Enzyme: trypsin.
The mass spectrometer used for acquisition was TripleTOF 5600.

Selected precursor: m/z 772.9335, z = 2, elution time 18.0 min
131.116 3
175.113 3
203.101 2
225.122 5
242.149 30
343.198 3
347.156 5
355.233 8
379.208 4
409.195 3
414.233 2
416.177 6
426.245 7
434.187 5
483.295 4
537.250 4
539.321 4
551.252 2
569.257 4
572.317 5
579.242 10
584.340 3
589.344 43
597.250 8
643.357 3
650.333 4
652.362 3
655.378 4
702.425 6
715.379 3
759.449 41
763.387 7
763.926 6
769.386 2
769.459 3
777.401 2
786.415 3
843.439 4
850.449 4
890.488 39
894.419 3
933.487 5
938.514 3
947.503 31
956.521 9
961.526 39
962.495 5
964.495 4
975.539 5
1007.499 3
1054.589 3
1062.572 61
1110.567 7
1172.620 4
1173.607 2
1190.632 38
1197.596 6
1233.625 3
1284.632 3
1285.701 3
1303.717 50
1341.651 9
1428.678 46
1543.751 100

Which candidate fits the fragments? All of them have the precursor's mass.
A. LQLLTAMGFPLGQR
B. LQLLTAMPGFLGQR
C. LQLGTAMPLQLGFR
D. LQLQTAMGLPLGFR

Option: D; peptide: LQLQTAMGLPLGFR.

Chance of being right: 0.99
Explained peaks: 379.208 is y3, 589.344 is y5, 702.425 is y6, 759.449 is y7, 890.488 is y8, 961.526 is y9, 1062.572 is y10, 1190.632 is y11, 1303.717 is y12, 652.362 is y12²⁺, 242.149 is b2, 355.233 is b3, 483.295 is b4, 584.340 is b5, 655.378 is b6, 786.415 is b7, 843.439 is b8, 956.521 is b9, 572.317 is y5-NH3, 1172.620 is y11-H2O, 1173.607 is y11-NH3, 1285.701 is y12-H2O, 643.357 is y12-H2O²⁺, 225.122 is b2-NH3, 769.386 is b7-NH3, 938.514 is b9-H2O, 763.926 is parent-H2O²⁺, 343.198 is int(LQT), 414.233 is int(LQTA)